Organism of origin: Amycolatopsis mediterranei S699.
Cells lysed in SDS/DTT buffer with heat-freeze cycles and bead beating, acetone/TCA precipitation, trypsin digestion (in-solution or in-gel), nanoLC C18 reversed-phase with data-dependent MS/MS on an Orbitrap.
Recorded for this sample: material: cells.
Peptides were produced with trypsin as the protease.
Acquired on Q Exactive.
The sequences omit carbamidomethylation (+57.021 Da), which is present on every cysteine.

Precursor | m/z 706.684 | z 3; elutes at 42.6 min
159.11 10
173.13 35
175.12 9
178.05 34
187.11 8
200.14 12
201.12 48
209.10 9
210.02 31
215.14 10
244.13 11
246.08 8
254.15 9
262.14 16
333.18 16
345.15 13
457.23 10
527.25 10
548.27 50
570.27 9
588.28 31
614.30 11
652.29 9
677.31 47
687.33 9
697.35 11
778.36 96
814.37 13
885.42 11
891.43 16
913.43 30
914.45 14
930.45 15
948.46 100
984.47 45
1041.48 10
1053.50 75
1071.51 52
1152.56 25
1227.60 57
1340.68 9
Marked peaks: 262.14: y(2); 333.18: y(3); 548.27: y(5); 677.31: y(6); 778.36: y(7); 891.43: y(8); 948.46: y(9); 201.12: b(2); 588.28: b(5); 814.37: b(7); 913.43: b(8); 457.23: b(8)++; 984.47: b(9); 1071.51: b(10); 1227.60: b(12); 614.30: b(12)++; 1340.68: b(13); 244.13: y(2)-H2O; 930.45: y(9)-H2O; 570.27: b(5)-H2O; 1053.50: b(10)-H2O; 527.25: b(10)-H2O++; 1152.56: b(11)-H2O; 173.13: a(2); 159.11: int(SV-CO); 187.11: int(SV); 200.14: int(AK); 215.14: int(LT)
Match: VTYSHPEVASVGLTESQAKD (99%)
Share of listed intensity explained: 83%
Cleavages seen: 13 of 19
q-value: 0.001
Protein match: Dihydrolipoyl dehydrogenase (RAM_11050, A0A9R0NU49)
Position in protein: 340-359
Peptide ends: one end was not made by the enzyme
Order taken from the database: V1-T2, Y3-H5, P6-E7, S16-Q17, K19-D20